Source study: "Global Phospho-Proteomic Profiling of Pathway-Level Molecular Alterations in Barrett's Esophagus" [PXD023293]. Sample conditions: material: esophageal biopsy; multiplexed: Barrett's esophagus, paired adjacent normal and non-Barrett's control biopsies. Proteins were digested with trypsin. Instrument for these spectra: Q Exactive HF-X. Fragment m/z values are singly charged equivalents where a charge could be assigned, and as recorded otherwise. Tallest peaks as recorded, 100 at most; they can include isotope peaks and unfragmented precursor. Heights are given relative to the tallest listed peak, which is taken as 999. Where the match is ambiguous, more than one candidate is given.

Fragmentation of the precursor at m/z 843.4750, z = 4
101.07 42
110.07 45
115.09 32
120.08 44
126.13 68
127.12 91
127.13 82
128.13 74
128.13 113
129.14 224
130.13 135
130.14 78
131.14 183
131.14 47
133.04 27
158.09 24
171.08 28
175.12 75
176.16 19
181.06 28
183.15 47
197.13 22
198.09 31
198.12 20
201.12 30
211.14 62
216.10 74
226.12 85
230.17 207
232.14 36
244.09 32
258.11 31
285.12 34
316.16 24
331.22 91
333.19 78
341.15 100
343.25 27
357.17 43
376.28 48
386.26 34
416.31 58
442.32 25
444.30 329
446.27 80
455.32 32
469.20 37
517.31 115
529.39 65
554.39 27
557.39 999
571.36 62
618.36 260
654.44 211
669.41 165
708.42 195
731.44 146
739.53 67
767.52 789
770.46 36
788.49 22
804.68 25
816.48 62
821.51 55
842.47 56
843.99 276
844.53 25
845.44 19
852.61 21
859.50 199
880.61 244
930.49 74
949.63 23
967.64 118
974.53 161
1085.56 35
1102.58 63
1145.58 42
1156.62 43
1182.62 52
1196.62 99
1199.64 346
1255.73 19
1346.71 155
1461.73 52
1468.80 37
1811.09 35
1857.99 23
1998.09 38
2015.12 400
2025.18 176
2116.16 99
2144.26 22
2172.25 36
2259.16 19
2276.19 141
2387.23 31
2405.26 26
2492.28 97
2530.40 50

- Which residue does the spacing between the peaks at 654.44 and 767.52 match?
  A gap of 113.08 fits leucine or isoleucine (L/I), residue mass 113.08.

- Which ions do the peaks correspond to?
  101.07: immonium Q
120.08: immonium F
126.13: reporter
127.12: reporter
127.13: reporter
128.13: reporter
128.13: reporter
129.14: reporter
130.13: reporter
130.14: reporter
131.14: reporter
131.14: reporter
133.04: immonium C(cam)
158.09: y1-NH3
175.12: y1
183.15: int(IP-CO)
198.09: int(SQ-H2O)
198.12: int(PQ-CO)
201.12: int(IS)
211.14: int(IP)
216.10: int(SQ)
226.12: int(PQ)
230.17: cleaved tag
232.14: y2
244.09: int(QD)
316.16: y3-NH3
331.22: b1
333.19: y3
341.15: int(PQD)
416.31: a2
444.30: b2
446.27: y4
455.32: int(PK(tmt))
469.20: int(PQDQ)
517.31: y5
529.39: a3
554.39: int(PK(tmt)V)
557.39: b3
618.36: y6
654.44: b4
669.41: int(PK(tmt)VD)
731.44: y7
739.53: a5
767.52: b5
816.48: int(PK(tmt)VDF)
852.61: a6
859.50: y8
880.61: b6
949.63: b7-H2O
967.64: b7
974.53: y9
1085.56: y10-NH3
1102.58: y10
1182.62: y11-NH3
1199.64: y11
1255.73: b9
1346.71: y12
1461.73: y13
1811.09: b12
1998.09: y16-NH3
2015.12: y16
2025.18: b14
2116.16: y17
2144.26: a15
2172.25: b15
2259.16: y18-NH3
2276.19: y18
2387.23: y19-NH3

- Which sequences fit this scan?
  (tmt)-TIIPLISQC(cam)TPK(tmt)VDFPQDQLTALTGR
Confidence in the match: secure

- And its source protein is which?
  Malate dehydrogenase, mitochondrial (MDH2, P40926), residues 204 to 229.

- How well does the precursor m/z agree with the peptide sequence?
  The expected m/z is 843.4757, making the error -0.8 ppm.